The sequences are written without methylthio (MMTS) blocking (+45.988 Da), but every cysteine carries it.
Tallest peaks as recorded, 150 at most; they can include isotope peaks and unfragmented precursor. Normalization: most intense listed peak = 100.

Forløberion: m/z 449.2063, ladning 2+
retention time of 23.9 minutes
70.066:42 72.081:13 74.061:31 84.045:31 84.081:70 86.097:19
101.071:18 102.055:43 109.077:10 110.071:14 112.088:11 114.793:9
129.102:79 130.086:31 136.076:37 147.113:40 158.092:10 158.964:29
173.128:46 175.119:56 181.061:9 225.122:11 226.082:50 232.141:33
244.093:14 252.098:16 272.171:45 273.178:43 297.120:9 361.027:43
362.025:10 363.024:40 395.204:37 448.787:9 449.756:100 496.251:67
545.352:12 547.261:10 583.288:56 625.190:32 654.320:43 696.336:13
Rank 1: ENASTYGR [99%]
Formula: C36H56N12O15; Precursor error: -0.8 ppm; Backbone bonds with an ion: 6 of 7; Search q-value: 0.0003; Organism: Saccharomyces cerevisiae; Measured neutral mass: 896.398 Da; Residues the ladder does not order: E1-N2
Ions assigned: 74.06 [Imm-T] | 84.05 [Imm-E-18] | 102.06 [a1] | 112.09 [Imm-R-17] | 136.08 [Imm-Y] | 158.09 [y1-17] | 175.12 [y1] | 226.08 [b2-18] | 232.14 [y2] | 244.09 [b2] | 297.12 [b3-18] | 395.20 [y3] | 496.25 [y4] | 583.29 [y5] | 654.32 [y6]

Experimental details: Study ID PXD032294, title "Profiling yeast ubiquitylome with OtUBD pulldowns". The sample comes from Saccharomyces cerevisiae. Recorded for this sample: material: whole cell lysate, affinity pulldown eluate; medium: YPD; time: mid-exponential phase. Protease: trypsin. The mass spectrometer used for acquisition was Q Exactive.